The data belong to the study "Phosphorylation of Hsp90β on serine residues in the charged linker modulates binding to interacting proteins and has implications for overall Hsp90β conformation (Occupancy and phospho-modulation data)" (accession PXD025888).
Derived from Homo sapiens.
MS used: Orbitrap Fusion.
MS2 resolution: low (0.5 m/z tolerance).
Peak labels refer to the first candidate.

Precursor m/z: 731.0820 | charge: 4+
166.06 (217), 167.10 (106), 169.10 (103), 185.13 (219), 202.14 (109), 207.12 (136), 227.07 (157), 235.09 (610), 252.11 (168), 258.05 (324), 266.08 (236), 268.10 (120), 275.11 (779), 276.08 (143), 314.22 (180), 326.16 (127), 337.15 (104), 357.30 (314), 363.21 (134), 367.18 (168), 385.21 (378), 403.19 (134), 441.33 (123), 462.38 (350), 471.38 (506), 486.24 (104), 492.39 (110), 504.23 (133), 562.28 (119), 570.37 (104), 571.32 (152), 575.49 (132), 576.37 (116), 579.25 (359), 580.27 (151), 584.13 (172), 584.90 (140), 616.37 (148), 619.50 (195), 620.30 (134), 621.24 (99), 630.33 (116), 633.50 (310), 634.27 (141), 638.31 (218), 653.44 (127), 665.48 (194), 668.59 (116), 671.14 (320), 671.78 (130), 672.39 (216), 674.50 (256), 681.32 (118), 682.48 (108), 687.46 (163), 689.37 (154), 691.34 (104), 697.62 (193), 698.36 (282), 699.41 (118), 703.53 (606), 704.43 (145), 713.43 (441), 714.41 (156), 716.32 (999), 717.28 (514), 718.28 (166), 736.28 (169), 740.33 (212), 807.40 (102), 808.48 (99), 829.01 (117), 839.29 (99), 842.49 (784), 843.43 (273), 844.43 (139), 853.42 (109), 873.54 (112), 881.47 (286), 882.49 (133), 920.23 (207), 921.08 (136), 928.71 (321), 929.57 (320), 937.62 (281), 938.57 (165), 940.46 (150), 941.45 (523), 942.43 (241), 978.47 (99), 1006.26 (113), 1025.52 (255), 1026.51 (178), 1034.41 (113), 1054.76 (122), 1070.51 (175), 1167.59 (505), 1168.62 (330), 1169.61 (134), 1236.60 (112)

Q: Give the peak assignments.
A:
185.13,y1
385.21,y3
571.32,y4
672.39,y5
842.49,y7
941.45,y8
471.38,y8(2+)
1070.51,y9
1167.59,y10
928.71,y23(3+)
275.11,b2
403.19,b3
202.14,b3(2+)
504.23,b4
716.32,b6
367.18,y3-H2O
1236.60,y11-H3PO4
687.46,y12-H3PO4(2+)
873.54,y15-H3PO4(2+)
937.62,y16-H3PO4(2+)
486.24,b4-H2O
829.01,b14-H3PO4(2+)
736.28,y12(2+) or y18(3+)
717.28,b6+i
843.43,y7+i
942.43,y8+i
1168.62,y10+i

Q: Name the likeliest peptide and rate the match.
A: HHQTPDPHQEENHS(ph)PEVIGTWSLR(+10) (near certain, 99%)

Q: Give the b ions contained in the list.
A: b2, b3, b4 and b6.

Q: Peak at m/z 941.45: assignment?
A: The ion y8 accounts for m/z 941.45: the last 8 residues (VIGTWSLR), charge 1+.

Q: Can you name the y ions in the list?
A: y1, y3, y4, y5, y7, y8, y9, y10 and y23.

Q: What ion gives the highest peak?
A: The signal at m/z 716.32 is annotated b6: the first 6 residues (HHQTPD), charge 1+.